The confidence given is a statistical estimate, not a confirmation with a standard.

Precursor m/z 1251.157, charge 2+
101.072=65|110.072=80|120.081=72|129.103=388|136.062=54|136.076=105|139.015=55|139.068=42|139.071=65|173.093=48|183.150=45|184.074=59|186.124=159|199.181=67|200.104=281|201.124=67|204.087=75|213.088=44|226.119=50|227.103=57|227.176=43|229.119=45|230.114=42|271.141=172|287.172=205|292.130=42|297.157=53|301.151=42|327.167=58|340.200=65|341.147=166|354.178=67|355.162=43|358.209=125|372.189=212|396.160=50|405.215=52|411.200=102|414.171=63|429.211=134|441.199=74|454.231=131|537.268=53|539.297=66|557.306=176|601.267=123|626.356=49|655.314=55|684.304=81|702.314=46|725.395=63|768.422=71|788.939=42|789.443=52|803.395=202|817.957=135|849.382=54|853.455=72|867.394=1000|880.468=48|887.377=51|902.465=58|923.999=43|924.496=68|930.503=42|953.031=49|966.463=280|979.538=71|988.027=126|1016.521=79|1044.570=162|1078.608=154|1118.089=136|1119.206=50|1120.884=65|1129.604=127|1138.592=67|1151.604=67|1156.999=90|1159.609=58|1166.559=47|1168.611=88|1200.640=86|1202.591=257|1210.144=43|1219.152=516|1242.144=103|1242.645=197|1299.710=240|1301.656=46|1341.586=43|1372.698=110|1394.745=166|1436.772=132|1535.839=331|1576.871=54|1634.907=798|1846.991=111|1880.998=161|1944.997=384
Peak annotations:
y_3: 414.17
y_5: 655.31
y_7: 867.39
y_8: 966.46
y_10: 1202.59
y_11: 1301.66
y_12: 1372.70
y_17: 1945.00
y_21²⁺: 1151.60
b_2: 200.10
b_3: 271.14
b_4: 372.19
b_5: 429.21
b_6: 557.31
b_8: 725.40
b_9: 853.46
b_10: 1016.52
b_11: 1129.60
b_12: 1200.64
b_13: 1299.71
b_14: 1436.77
b_15: 1535.84
b_15²⁺: 768.42
b_16: 1634.91
b_16²⁺: 817.96
b_18: 1846.99
b_18²⁺: 924.00
b_19²⁺: 988.03
b_20²⁺: 1044.57
b_21²⁺: 1118.09
b_22²⁺: 1168.61
y_3-H2O: 396.16
y_7-CH4SO: 803.40
y_7-H2O: 849.38
y_8-CH4SO: 902.47
y_10-CH4SO: 1138.59
y_17-CH4SO: 1881.00
b_4-H2O: 354.18
b_4-NH3: 355.16
b_5-H2O: 411.20
b_6-H2O: 539.30
b_22-H2O²⁺: 1159.61
precursor-CH4SO²⁺: 1219.15
precursor-H2O²⁺: 1242.14
precursor-NH3²⁺: 1242.65
int AT: 173.09
int GK: 186.12
int PD: 213.09
int ATG: 230.11
int TGK: 287.17
int QY: 292.13
int PAQ: 297.16
int QAT: 301.15
int PDQ: 341.15
int ATGK: 358.21
int QYI: 405.22
int PDQL: 454.23
int PDQLM(ox): 601.27
int PDQLM(ox)T: 702.31
Imm-Q: 101.07
Imm-H: 110.07
Imm-F: 120.08
Imm-Y: 136.08
b_18²⁺ M+1: 924.50
Rank 1: AQATGKPAQYIAVHVVPDQLM(ox)TF 99%
PTMs: oxidation on M21 | Formula: C113H177N29O33S | Calculated monoisotopic mass: 2500.2784 Da | Matched intensity: 79% | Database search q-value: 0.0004 | Protein's organism: Mus musculus | Residues the ladder does not order: A1-Q2, P7-A8, P17-D18

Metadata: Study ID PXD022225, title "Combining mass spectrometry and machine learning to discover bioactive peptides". The sample was prepared from Mus musculus. Heat-stabilized tissue extracted with 0.5% acetic acid or 6 M urea, 10 kDa MWCO filtration, C8 StageTips, no reduction/alkylation; nano-LC C18 160 min gradient on Q Exactive/QE HF, top6 HCD DDA. Conditions of this sample: material: brain; strain: C57BL/KS; genotype: Lepr db/+; health: lean control; time: age 15 weeks. Proteolytic digestion was not part of the sample preparation. The fragmentation method was HCD.